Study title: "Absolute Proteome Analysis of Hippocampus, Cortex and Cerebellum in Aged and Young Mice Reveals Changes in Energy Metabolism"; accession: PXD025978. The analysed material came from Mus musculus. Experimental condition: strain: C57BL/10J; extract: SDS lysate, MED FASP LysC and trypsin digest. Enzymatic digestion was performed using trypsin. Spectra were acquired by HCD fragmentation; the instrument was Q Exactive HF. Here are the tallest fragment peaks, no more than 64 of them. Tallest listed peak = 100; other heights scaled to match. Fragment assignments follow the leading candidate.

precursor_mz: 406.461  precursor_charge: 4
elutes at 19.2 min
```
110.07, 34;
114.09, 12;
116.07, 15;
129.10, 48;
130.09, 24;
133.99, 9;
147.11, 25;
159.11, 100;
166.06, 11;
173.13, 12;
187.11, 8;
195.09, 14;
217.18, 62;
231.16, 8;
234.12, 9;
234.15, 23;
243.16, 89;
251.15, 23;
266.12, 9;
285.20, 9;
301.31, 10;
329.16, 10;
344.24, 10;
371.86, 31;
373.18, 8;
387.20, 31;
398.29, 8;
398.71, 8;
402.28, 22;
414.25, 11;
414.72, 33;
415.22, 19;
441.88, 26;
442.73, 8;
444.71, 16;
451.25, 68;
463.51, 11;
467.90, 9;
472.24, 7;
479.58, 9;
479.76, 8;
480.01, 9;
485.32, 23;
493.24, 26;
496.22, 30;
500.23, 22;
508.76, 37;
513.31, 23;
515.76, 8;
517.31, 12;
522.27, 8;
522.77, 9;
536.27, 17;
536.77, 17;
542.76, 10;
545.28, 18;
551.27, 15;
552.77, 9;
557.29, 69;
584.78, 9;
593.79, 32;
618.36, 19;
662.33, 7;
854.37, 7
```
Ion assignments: 147.11 = y1 | 234.15 = y2 | 414.72 = y7 2+ | 472.24 = y8 2+ | 515.76 = y9 2+ | 593.79 = y11 2+ | 662.33 = y12 2+ | 441.88 = y12 3+ | 479.58 = y13 3+ | 187.11 = b2 | 129.10 = y1-H2O | 130.09 = y1-NH3 | 584.78 = y11-H2O 2+ | 159.11 = a2 | 110.07 = Imm-H
Likeliest peptide: SVLHGVSDSRN(+0.98)HVSK, highly likely
Modifications: deamidation on N11 | Monoisotopic mass: 1621.8172 Da | Bonds covered: 8 of 14 | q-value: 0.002 | Measured neutral mass: 1621.815 Da